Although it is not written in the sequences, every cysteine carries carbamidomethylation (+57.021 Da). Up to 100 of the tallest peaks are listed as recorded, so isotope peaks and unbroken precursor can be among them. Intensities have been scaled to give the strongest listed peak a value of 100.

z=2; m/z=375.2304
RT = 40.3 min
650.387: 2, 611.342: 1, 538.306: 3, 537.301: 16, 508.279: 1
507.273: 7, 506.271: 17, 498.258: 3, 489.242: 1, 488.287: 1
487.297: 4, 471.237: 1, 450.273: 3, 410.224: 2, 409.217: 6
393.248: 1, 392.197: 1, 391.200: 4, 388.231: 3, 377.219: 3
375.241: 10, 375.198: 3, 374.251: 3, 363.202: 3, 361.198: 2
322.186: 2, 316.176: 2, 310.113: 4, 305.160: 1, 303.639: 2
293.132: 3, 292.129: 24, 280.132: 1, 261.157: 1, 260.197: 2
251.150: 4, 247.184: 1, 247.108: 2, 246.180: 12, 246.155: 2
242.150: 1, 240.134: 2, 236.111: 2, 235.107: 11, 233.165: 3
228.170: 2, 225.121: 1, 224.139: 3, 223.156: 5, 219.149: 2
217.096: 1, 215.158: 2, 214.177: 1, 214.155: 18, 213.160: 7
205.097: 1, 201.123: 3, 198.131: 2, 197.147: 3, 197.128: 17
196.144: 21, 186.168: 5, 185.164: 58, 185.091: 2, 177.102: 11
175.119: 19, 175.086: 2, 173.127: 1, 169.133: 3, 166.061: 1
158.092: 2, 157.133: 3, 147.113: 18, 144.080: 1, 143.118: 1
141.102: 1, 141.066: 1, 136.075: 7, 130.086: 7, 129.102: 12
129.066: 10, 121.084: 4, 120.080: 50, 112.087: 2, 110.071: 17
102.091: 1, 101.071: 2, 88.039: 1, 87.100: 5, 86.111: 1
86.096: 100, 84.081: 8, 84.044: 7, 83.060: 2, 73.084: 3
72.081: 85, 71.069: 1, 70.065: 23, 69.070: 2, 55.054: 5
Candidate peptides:
* VISGFVK (99%)
PTMs: none; Monoisotopic mass: 748.4483 Da; Intensity explained: 61%; Bonds covered: 6 of 6; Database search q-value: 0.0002; Measured neutral mass: 748.446 Da; Order not shown by the fragments: none
Identified fragments: 72.081 imm V, 73.084 imm V iso1, 84.081 imm K-NH3, 86.096 imm L/I, 87.100 imm L/I iso1, 120.080 imm F, 121.084 imm F iso1, 129.102 y(1)-H2O, 130.086 y(1)-NH3, 147.113 y(1), 173.127 IS-CO internal, 177.102 GF-CO internal, 185.164 a(2), 186.168 a(2) iso1, 201.123 IS internal, 205.097 GF internal, 213.160 b(2), 228.170 y(2)-H2O, 246.180 y(2), 247.184 y(2) iso1, 292.129 SGF internal, 293.132 SGF internal iso1, 375.241 y(3)-H2O, 391.200 SGFV internal, 393.248 y(3), 450.273 y(4), 537.301 y(5), 538.306 y(5) iso1, 650.387 y(6)

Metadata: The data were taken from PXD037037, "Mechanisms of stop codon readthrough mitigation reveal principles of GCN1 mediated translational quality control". Organisms in this study: Caenorhabditis elegans and Homo sapiens. Digestion: trypsin. The instrument in this experiment was Q Exactive HF; ions were fragmented by HCD.